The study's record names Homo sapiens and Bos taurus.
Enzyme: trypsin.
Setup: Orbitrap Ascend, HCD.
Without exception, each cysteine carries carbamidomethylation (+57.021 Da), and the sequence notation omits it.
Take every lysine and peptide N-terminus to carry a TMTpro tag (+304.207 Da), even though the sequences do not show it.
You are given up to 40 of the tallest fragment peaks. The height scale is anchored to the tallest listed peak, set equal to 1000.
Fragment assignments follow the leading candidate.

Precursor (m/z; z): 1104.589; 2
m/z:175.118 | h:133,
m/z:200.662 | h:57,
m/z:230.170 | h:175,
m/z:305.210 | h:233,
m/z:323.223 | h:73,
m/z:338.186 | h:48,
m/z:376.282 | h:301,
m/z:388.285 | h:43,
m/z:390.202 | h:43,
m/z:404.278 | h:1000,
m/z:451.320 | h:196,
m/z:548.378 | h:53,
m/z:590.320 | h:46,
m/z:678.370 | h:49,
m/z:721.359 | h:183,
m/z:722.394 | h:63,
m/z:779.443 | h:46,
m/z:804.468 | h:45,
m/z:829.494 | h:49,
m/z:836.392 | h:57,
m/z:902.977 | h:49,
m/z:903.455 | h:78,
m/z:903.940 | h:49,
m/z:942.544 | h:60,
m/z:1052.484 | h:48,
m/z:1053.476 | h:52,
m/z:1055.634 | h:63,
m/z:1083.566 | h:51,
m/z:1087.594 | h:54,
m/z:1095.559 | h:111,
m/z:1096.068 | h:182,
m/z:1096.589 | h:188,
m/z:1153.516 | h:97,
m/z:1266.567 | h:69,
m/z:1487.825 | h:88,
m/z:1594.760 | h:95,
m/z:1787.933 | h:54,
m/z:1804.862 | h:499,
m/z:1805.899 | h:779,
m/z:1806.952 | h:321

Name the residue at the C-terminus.
R (arginine).

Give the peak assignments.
{"175.118": "y1 +R", "590.320": "y5", "721.359": "y6 +M", "836.392": "y7 +D", "1052.484": "y9 +SE", "1153.516": "y10 +T", "1594.760": "y14", "902.977": "y16++ +PL", "404.278": "b1 +V", "829.494": "b5", "1487.825": "b11", "376.282": "a1", "1096.068": "parent-NH3++"}

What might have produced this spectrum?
{"VPLSQLLTSEDMTVSQR": "99%"}

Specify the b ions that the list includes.
b1, b5 and b11.

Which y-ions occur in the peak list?
y1, y5, y6, y7, y9, y10, y14 and y16.

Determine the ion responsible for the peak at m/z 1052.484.
The ion observed at m/z 1052.484 is y9. It represents the last 9 residues (SEDMTVSQR), charge 1+.